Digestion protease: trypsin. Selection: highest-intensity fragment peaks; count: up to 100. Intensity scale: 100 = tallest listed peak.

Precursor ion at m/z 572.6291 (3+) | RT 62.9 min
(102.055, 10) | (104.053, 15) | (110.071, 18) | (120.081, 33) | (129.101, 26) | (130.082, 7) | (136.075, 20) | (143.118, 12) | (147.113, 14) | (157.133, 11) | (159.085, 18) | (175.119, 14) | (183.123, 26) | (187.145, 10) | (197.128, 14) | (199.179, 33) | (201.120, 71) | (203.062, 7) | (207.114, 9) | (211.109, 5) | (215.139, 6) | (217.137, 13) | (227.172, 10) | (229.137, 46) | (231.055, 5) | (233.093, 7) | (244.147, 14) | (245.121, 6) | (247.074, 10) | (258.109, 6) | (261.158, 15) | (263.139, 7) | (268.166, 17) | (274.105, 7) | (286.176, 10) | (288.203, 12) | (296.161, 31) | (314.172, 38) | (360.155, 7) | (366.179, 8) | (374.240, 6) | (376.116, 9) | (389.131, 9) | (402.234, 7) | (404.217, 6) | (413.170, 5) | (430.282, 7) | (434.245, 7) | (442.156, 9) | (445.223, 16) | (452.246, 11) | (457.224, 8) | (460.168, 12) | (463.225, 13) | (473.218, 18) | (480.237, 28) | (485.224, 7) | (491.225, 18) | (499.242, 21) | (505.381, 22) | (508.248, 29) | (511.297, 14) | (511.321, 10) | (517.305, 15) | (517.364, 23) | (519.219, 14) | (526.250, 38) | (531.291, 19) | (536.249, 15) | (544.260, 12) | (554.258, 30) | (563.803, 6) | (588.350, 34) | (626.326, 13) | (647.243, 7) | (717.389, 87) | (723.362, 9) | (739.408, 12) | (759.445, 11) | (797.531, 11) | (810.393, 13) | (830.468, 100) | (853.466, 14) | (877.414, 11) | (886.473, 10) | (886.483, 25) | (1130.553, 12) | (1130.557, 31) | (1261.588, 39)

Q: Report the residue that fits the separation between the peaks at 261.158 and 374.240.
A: Gap 113.082: leucine or isoleucine (L/I), residue mass 113.084.

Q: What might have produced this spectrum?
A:
#1 EVIIMDEFLDHLNK - 99%

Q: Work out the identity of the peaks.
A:
ion	m/z
a(1)	102.055
imm. M	104.053
imm. H	110.071
imm. F	120.081
y(1)-H2O	129.101
y(1)	147.113
a(2)	201.120
b(2)-H2O	211.109
y(2)	261.158
y(3)	374.240
y(4)	511.297
y(5)	626.326
y(6)	739.408
y(7)	886.473
y(9)	1130.553
y(10)	1261.588